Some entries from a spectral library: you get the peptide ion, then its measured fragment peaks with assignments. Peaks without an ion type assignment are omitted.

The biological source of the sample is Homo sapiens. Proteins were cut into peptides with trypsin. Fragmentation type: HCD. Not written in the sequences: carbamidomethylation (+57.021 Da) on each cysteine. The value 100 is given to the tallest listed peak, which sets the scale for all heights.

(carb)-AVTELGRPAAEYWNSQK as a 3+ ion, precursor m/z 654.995
<peaks>
136.076 : 60 Imm-Y
143.118 : 46 int. LG-CO
147.113 : 81 y1
159.091 : 71 Imm-W
171.112 : 26 int. LG
173.128 : 29 int. VT-CO
183.113 : 22 int. VT-H2O
186.123 : 27 a2
201.123 : 52 int. VT
202.081 : 10 int. NS
203.102 : 32 int. TE-CO
213.086 : 9 int. TE-H2O
214.118 : 100 b2
216.098 : 11 int. SQ
231.097 : 34 int. TE
257.159 : 11 y2-H2O
258.144 : 44 y2-NH3
275.171 : 28 y2
297.155 : 67 b3-H2O
315.167 : 13 b3
327.214 : 12 int. LGR
362.203 : 49 y3
426.200 : 32 b4-H2O
459.221 : 10 y4-NH3
476.245 : 36 y4
557.303 : 13 b5
662.322 : 42 y5
703.846 : 59 y12^2
760.388 : 65 y13^2
816.396 : 12 y14-NH3^2
824.903 : 38 y14^2
825.400 : 71 y6
875.434 : 62 y15^2
1193.549 : 11 y10
1194.556 : 12 y10 iso1
</peaks>
P(correct): 0.99